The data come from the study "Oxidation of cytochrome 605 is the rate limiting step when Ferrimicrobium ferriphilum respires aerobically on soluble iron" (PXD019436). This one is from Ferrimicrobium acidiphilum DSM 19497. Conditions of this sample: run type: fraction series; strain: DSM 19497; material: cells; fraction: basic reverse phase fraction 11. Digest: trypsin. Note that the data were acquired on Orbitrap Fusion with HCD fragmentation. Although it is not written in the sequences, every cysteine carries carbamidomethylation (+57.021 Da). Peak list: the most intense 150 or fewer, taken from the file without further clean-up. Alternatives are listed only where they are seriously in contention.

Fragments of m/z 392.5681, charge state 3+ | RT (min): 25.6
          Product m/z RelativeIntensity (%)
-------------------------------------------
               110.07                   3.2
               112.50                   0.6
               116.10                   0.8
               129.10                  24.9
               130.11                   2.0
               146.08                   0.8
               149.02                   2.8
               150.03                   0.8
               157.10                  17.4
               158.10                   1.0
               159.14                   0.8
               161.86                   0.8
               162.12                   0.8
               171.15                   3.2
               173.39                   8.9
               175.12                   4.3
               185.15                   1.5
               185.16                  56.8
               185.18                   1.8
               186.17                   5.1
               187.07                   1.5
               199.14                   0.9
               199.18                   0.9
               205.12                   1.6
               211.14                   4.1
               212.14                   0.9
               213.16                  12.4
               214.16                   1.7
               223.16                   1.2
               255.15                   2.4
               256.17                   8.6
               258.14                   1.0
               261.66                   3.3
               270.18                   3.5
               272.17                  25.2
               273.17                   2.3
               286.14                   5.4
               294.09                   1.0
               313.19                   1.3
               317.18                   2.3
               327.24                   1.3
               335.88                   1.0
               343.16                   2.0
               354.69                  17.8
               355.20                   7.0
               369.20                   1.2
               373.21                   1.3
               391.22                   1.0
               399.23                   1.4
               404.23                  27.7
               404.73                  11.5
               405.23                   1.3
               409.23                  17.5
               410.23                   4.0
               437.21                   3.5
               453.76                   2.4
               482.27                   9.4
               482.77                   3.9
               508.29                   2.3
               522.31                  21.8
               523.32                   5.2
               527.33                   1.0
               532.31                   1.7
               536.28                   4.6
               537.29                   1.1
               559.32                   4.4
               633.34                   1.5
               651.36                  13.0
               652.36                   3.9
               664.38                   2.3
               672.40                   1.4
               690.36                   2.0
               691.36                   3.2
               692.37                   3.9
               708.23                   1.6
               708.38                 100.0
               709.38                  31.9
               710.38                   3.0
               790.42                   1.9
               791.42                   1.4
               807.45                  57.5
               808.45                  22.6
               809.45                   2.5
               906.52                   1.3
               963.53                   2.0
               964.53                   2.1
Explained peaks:
y6 708.38
y7 807.45
a2 185.16
y6 iso1 709.38
y7^2+ 404.23
y2 272.17
internal-VG-CO 129.10
y7 iso1 808.45
y4 522.31
y6^2+ 354.69
y3 409.23
internal-VG 157.10
y5 651.36
b2 213.16
y7^2+ iso1 404.73
y9^2+ 482.27
internal-VGV 256.17
y6^2+ iso1 355.20
internal-VGE 286.14
y4 iso1 523.32
a2 iso1 186.17
y1 175.12
y3 iso1 410.23
y5 iso1 652.36
y9^2+ iso1 482.77
b3 270.18
internal-GELH 437.21
y4^2+ 261.66
imm H 110.07
internal-VV-CO 171.15
y6-NH3 691.36
y6 iso2 710.38
y7 iso2 809.45
y8^2+ 453.76
y2-NH3 255.15
y5-H2O^2+ 317.18
y2 iso1 273.17
y9 iso1 964.53
internal-VG-CO iso1 130.11
y9 963.53
y6-H2O 690.36
y7-NH3 790.42
b2 iso1 214.16
y3^2+ 205.12
y5-H2O 633.34
internal-GE 187.07
y7-NH3 iso1 791.42
internal-VGEL 399.23
y7^2+ iso2 405.23
y8 906.52
internal-GVVG 313.19
internal-VG iso1 158.10
internal-VV 199.14
Assignment: LVGVVGELHPR
Confidence: confident, 99%
Alternatives: none in contention
Chemical formula: C53H90N16O14
Calculated mass: 1174.6822 Da
Error: +0.2 ppm
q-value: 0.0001
Source protein: Phenylalanine--tRNA ligase beta subunit (pheT, A0A0D8FSR6)
Location: 666-676
Protein's organism: Ferrimicrobium acidiphilum
Order not fixed by the main ion series: L1-V2